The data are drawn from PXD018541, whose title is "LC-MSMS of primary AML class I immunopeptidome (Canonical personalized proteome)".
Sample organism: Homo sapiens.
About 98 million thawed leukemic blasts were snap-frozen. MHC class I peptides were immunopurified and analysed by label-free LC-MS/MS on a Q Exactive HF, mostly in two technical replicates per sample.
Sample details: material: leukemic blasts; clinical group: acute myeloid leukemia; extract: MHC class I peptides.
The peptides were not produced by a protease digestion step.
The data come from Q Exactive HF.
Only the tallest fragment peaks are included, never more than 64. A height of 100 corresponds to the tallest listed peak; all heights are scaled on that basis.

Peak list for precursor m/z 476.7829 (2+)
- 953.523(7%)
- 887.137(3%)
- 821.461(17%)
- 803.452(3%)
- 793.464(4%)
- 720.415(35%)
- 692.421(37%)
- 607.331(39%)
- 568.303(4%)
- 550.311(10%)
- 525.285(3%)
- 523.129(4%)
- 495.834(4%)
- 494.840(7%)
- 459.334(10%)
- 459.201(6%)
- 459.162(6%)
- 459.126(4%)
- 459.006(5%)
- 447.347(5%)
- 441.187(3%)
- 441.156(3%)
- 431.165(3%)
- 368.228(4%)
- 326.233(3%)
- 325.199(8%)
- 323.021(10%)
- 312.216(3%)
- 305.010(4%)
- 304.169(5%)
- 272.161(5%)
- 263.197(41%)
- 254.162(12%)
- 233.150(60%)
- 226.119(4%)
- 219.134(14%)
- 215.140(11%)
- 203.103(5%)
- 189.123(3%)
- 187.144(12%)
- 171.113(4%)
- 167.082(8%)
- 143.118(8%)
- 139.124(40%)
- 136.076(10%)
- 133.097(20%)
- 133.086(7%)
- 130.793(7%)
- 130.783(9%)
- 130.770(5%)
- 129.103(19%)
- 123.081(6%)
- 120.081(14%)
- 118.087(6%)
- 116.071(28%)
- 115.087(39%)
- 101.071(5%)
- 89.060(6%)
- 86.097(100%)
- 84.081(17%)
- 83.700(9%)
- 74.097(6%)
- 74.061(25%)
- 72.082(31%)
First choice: RPAPQGITI, probability 98%
PTMs: none
Elemental formula: C42H73N13O12
Precursor error: +1.1 ppm
Explained intensity: 44%
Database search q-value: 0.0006
Source protein: Tubby protein homolog (TUB, P50607)
Protein positions: 257-265
Taxon: Homo sapiens
Residues whose order the peaks leave open: R1-P2, P4-Q5
Annotated peaks: immonium T 74.061 | immonium L/I 86.097 | immonium Q 101.071 | y2-H2O+ 215.140 | y2+ 233.150 | b2+ 254.162 | GIT internal 272.161 | b6++ 304.169 | b3+ 325.199 | b5+ 550.311 | b6+ 607.331 | a7+ 692.421 | b7+ 720.415 | a8+ 793.464 | b8-H2O+ 803.452 | b8+ 821.461